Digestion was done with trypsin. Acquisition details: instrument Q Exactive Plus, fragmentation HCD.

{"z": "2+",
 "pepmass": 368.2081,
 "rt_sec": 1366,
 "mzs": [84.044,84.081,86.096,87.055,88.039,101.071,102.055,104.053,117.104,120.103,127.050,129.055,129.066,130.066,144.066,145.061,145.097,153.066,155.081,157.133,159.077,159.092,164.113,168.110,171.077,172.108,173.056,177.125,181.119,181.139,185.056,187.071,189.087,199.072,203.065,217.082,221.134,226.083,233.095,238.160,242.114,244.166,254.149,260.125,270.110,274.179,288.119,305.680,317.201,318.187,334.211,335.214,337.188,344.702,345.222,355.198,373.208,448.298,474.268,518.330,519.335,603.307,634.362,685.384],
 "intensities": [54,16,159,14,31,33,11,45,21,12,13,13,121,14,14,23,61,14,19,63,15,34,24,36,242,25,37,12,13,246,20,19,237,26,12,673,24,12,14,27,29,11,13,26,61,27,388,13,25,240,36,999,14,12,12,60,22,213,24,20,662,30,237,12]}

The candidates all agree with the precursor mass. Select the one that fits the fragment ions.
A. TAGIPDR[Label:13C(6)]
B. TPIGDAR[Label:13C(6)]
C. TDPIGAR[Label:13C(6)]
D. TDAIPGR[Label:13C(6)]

Option D. In terms of matched b and y ions, the counts are 2 for A, 2 for B, 4 for C and 8 for D.

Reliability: almost certain, 99%
Matched peaks: 181.14 [y1], 238.16 [y2], 335.21 [y3], 448.30 [y4], 519.34 [y5], 634.36 [y6], 217.08 [b2], 288.12 [b3], 164.11 [y1-NH3], 221.13 [y2-NH3], 317.20 [y3-H2O], 318.19 [y3-NH3], 199.07 [b2-H2O], 270.11 [b3-H2O], 189.09 [a2], 260.13 [a3], 155.08 [int(PG)], 159.08 [int(DA-CO)], 187.07 [int(DA)], 86.10 [L/I immonium], 88.04 [D immonium]